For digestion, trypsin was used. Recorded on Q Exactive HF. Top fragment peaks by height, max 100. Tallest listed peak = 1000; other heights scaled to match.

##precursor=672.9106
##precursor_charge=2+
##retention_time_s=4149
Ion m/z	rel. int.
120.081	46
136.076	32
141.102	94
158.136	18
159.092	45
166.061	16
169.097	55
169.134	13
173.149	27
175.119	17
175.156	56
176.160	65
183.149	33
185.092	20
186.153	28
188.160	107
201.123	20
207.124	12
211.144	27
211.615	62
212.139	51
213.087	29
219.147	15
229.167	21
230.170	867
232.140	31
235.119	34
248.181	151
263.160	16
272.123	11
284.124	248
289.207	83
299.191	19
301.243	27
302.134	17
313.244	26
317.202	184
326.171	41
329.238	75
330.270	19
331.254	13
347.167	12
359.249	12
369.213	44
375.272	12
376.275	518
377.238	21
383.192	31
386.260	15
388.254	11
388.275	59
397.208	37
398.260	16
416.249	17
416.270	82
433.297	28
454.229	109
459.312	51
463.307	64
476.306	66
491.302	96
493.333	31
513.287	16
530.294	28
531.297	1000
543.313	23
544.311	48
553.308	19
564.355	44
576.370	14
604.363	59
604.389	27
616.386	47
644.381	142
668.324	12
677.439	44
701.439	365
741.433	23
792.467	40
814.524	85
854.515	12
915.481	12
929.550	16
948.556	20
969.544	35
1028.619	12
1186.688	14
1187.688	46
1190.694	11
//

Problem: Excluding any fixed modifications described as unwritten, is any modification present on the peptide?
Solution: Yes (a TMT 6/10/11-plex tag on the N-terminus and a TMT 6/10/11-plex tag on K8).

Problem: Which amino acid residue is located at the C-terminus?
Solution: Lysine, written K.

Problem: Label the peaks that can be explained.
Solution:
376.275: y1 +K[TMT6plex]
491.302: y2 +D
604.389: y3 +L
701.439: y4 +P
814.524: y5 +L
531.297: b3 +[TMT6plex]-TAE
644.381: b4 +L
741.433: b5 +P
854.515: b6 +L
969.544: b7 +D
359.249: y1-17
513.287: b3-18
616.386: a4
326.171: int(PLD)
230.170: cleaved tag

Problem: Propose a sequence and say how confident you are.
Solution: [TMT6plex]-TAELPLDK[TMT6plex]
ID confidence: 95%

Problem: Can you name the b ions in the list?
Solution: b3, b4, b5, b6 and b7.

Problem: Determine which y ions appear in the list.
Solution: y1, y2, y3, y4 and y5.

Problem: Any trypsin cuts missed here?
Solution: Zero.

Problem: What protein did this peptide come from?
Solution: Metal-response element-binding transcription factor 2 (Mtf2, Q02395), residues 417 to 424.